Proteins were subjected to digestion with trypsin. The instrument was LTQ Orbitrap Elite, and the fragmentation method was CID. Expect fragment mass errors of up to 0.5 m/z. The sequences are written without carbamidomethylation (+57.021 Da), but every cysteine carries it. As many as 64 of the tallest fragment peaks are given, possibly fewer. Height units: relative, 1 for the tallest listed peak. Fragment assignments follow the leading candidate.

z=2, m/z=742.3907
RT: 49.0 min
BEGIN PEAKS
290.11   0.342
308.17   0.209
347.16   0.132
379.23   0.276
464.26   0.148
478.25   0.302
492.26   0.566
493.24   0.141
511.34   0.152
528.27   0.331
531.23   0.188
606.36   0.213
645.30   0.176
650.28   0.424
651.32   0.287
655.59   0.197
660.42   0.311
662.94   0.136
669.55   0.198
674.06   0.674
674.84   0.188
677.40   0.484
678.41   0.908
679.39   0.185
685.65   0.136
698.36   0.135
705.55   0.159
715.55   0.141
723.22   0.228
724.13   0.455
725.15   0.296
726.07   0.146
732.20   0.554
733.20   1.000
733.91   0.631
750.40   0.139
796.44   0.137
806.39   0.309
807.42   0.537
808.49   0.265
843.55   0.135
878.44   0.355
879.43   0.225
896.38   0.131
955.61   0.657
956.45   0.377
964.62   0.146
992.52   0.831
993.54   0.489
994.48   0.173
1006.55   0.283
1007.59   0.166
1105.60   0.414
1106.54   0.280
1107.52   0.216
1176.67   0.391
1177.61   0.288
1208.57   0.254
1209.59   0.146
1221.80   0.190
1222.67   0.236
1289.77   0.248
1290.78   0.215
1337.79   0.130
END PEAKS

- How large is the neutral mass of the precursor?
  (m/z − 1.00728) × 2 = 1482.767 Da.

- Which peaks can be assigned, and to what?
  347.16 y3 +AEK, 478.25 y4 +M, 606.36 y5 +K, 677.40 y6 +A, 806.39 y7 +E, 992.52 y8 +W, 1105.60 y9 +L, 1176.67 y10 +A, 1289.77 y11 +L, 645.30 y11 2+, 674.06 y12 2+ +G, 308.17 b3 +HGL, 379.23 b4 +A, 492.26 b5 +L, 678.41 b6 +W, 807.42 b7 +E, 878.44 b8 +A, 1006.55 b9 +K, 1208.57 b11 +MA, 1337.79 b12 +E, 669.55 b12 2+, 290.11 b3-H2O, 464.26 a5, 733.20 prec-H2O 2+, 493.24 b5 isotope, 679.39 b6 isotope, 808.49 b7 isotope, 879.43 b8 isotope, 993.54 y8 isotope, 1007.59 b9 isotope, 1106.54 y9 isotope, 1177.61 y10 isotope, 1209.59 b11 isotope, 1290.78 y11 isotope

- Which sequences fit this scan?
  HGLALWEAKMAEK
Estimated confidence: 99%

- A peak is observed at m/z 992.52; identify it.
  m/z 992.52, ion y8, the last 8 residues (WEAKMAEK), charge 1+.